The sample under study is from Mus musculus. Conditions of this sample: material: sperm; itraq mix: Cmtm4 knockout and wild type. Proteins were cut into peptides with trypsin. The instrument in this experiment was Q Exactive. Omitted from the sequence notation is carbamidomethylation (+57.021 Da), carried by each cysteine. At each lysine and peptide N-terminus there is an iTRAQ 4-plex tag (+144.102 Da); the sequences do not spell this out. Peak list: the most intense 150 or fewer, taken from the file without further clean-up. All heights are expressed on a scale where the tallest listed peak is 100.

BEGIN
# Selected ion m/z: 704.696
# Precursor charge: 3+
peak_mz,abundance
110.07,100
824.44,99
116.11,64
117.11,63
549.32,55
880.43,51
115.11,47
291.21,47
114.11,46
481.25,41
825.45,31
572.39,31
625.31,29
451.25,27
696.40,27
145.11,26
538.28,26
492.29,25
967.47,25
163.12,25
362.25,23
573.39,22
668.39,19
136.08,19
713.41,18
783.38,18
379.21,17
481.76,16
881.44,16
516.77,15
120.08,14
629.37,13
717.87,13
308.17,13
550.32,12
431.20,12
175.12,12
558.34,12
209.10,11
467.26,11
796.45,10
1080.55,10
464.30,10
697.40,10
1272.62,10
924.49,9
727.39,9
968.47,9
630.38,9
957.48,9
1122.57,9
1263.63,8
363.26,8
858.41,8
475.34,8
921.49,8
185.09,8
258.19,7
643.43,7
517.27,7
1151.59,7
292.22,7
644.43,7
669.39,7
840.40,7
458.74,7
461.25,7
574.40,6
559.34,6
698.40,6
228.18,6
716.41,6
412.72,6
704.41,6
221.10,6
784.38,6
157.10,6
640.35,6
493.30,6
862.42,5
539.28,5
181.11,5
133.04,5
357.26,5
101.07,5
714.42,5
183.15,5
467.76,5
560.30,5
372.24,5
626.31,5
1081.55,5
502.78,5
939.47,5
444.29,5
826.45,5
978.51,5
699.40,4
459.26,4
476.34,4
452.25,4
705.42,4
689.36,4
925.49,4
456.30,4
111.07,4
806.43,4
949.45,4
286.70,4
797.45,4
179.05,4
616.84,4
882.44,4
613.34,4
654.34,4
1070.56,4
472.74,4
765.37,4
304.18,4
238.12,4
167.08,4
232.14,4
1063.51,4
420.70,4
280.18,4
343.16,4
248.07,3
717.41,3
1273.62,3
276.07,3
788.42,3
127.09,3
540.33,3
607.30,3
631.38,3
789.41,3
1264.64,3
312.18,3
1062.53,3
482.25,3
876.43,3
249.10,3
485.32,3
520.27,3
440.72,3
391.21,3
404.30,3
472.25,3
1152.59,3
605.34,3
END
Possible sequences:
1. YALGFQHALSPSASSCK (prob. 99%)
Modifications: only the fixed ones
Formula: C88[13C]6H146N24[15N]2O27S
Calculated mass: 2111.0713 Da
Bond coverage: 14 of 16
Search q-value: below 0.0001
Source protein: A-kinase anchor protein 4 (Akap4, Q60662)
Peak labels:
mz,ion
101.07,immonium Q
110.07,immonium H
111.07,immonium H iso1
114.11,tag reporter
115.11,tag reporter
116.11,tag reporter
117.11,tag reporter
120.08,immonium F
133.04,immonium C(cam)
136.08,immonium Y
145.11,whole tag
157.10,SP-CO internal
167.08,SP-H2O internal
181.11,HA-CO internal
185.09,SP internal
209.10,HA internal
248.07,SC internal
280.18,a(1)
291.21,y(1)
292.22,y(1) iso1
308.17,b(1)
343.16,SPSA internal
379.21,b(2)
440.72,y(7)++
451.25,y(2)
452.25,y(2) iso1
464.30,a(3)
472.25,b(7)-H2O++
472.74,b(7)-NH3++
481.25,b(7)++
481.76,b(7)++ iso1
492.29,b(3)
493.30,b(3) iso1
516.77,b(8)++
517.27,b(8)++ iso1
520.27,y(3)-H2O
538.28,y(3)
539.28,y(3) iso1
549.32,b(4)
550.32,b(4) iso1
607.30,y(4)-H2O
625.31,y(4)
765.37,y(6)-H2O
783.38,y(6)
784.38,y(6) iso1
796.45,a(6)
797.45,a(6) iso1
806.43,b(6)-H2O
824.44,b(6)
825.45,b(6) iso1
826.45,b(6) iso2
862.42,y(7)-H2O
880.43,y(7)
881.44,y(7) iso1
882.44,y(7) iso2
949.45,y(8)-H2O
967.47,y(8)
968.47,y(8) iso1
1080.55,y(9)
1081.55,y(9) iso1
1151.59,y(10)
1152.59,y(10) iso1